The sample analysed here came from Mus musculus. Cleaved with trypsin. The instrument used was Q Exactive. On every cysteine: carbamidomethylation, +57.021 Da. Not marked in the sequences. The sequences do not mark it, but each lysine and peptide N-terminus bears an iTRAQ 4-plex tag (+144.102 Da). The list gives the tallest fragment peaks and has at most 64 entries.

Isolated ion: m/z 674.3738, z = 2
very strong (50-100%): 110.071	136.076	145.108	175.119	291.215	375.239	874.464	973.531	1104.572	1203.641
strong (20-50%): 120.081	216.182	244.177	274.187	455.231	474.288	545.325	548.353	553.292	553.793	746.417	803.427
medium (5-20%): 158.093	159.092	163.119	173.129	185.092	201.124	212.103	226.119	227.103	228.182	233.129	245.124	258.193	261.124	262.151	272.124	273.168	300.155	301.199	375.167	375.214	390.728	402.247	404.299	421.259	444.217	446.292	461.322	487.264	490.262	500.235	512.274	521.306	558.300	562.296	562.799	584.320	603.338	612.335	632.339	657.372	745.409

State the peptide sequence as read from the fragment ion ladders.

Precursor (2+) at m/z 674.3738: neutral mass 1346.733 Da.

The y series is read from the C-terminus and starts from water plus a proton (19.018):
y1 175.119: +156.101 = R
y2 262.151: +87.032 = S
y3 375.239: +113.088 = L/I
y4 490.262: +115.023 = D
y5 603.338: +113.076 = L/I
y7 803.427: +200.089 = a gap that fits A + E (order open)
y8 874.464: +71.037 = A
y10 1104.572: +230.108 = a gap that fits E + T, or M + V (order open)
From: last y ion; to: whole peptide (MH+); difference: 243.17 = V with the terminal +144.10

b-ion ladder, read starting at the N-terminus, from a single proton (1.007):
b1 244.177: +243.170 = V with the terminal +144.10
b2 375.214: +131.037 = M
b3 474.288: +99.074 = V
b4 545.325: +71.037 = A
b6 745.409: +200.084 = a gap that fits A + E (order open)
b8 973.531: +228.122 = a gap that fits D + L/I, or E + V (order open)
Going from the last b ion to the whole peptide (MH+ minus water): 356.20 = an unassigned stretch

From these steps alone: VMVA[gap 200.084]LDLSR. L stands for leucine or isoleucine, which have the same mass.

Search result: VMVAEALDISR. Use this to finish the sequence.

200.084 = EA (calculated 200.080)
Whole peptide: calculated 1346.735 Da, measured 1346.733.

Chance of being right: 0.99
Annotated peaks:
intact tag 145.108
y1-NH3 158.093
internal-IS-CO 173.129
y1 175.119
internal-IS 201.124
a1 216.182
b1 244.177
y2-NH3 245.124
y2 262.151
internal-AEA 272.124
internal-VAE 300.155
b2 375.214
y3 375.239
a3 446.292
b3 474.288
y9 2+ 487.264
y4 490.262
b4 545.325
y5 603.338
b6 745.409
y7 803.427
y8 874.464
b8 973.531
y10 1104.572